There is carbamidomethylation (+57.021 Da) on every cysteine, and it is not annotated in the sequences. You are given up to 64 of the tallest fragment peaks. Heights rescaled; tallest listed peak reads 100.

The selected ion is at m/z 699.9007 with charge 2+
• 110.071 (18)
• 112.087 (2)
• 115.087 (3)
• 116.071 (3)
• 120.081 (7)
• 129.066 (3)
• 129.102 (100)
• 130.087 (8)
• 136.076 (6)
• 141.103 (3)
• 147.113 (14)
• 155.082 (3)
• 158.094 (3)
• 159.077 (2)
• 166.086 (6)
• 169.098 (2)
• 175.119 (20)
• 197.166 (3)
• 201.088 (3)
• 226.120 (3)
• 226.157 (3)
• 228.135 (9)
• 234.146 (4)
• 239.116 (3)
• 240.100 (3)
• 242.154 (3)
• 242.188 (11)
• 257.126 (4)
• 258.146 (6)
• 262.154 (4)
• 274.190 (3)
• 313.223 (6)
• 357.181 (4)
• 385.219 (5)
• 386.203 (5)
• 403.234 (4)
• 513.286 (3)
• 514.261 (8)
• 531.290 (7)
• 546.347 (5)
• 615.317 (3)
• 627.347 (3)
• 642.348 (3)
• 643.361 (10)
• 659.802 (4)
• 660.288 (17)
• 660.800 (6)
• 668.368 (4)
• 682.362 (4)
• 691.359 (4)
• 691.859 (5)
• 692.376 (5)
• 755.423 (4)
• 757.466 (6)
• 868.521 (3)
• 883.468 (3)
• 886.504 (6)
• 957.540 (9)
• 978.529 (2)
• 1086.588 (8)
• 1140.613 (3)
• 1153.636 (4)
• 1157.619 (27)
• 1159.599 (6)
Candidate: LKAEAELLQQQK - confident
Modifications: none
Molecular formula: C61H107N17O20
Precursor mass error: -0.7 ppm
Backbone bonds with an ion: 10 of 11
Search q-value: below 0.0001
Observed mass: 1397.787 Da
Order not shown by the fragments: none
Marked peaks: 129.10 -> y(1)-H2O; 130.09 -> y(1)-NH3; 147.11 -> y(1); 242.19 -> b(2); 258.15 -> y(2)-NH3; 313.22 -> b(3); 385.22 -> y(3)-H2O; 386.20 -> y(3)-NH3; 403.23 -> y(3); 514.26 -> y(4)-NH3; 531.29 -> y(4); 627.35 -> y(5)-NH3; 642.35 -> b(6); 643.36 -> y(11)²⁺; 755.42 -> b(7); 757.47 -> y(6); 868.52 -> b(8); 886.50 -> y(7); 957.54 -> y(8); 1086.59 -> y(9); 1157.62 -> y(10)

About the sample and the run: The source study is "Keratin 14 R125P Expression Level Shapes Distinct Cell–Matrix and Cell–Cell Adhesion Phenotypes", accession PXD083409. The sample analysed here came from Homo sapiens. Sample conditions: material: integrin adhesion complexes from keratinocytes; time: 72 h culture; extract: DTBP-crosslinked integrin adhesion complex isolation, in-gel trypsin digestion. Enzyme used for proteolysis: trypsin. The spectra were recorded on Q Exactive HF.